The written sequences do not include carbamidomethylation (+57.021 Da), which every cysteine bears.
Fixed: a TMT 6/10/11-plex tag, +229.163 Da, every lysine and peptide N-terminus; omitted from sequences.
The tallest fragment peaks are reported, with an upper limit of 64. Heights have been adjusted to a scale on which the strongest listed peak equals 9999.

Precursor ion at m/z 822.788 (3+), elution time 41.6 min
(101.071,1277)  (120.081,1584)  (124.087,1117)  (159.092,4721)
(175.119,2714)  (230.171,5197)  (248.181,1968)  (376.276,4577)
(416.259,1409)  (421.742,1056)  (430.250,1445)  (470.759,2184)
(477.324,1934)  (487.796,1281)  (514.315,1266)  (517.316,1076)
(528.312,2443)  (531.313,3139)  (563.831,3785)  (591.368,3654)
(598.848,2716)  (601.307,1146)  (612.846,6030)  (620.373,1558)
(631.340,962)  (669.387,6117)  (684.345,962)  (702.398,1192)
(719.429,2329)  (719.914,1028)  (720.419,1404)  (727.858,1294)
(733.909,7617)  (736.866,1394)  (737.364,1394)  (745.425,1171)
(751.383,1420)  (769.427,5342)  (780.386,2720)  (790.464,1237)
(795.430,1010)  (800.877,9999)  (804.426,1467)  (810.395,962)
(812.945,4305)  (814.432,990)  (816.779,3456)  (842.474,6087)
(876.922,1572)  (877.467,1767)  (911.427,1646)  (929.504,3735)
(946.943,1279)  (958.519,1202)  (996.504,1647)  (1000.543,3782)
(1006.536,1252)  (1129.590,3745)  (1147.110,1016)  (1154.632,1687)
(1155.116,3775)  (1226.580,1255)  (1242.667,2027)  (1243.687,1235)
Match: LKNCSYLEASPSLEQLR
Estimated confidence: confident
Molecular formula: C102[13C]8H182N26[15N]2O33S
Calculated mass: 2465.3354 Da
Share of listed intensity explained: 45%
Precursor neutral mass: 2465.342 Da
Order not shown by the fragments: L1-C4, S12-E14, Q15-L16
Peak assignments: imm Q 101.071 | y1 175.119 | whole tag 230.171 | y3 416.259 | y7++ 421.742 | b4++ 487.796 | b5++ 531.313 | b6++ 612.846 | b7++ 669.387 | b8++ 733.909 | y6 745.425 | b9++ 769.427 | b10-NH3++ 804.426 | b10++ 812.945 | precursor-H2O+++ 816.779 | y7 842.474 | y8 929.504 | y9 1000.543 | y10 1129.590 | y11 1242.667

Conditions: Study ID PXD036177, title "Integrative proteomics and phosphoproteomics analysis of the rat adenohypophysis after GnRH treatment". Taxonomy: Rattus norvegicus. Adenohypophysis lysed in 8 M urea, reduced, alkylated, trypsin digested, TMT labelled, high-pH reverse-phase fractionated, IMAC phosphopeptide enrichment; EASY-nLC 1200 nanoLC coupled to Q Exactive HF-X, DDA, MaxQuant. Sample details: material: adenohypophysis; multiplexed conditions: negative control and GnRH (gonadorelin) treated. Digestion protease: trypsin. Peptides were fragmented with HCD.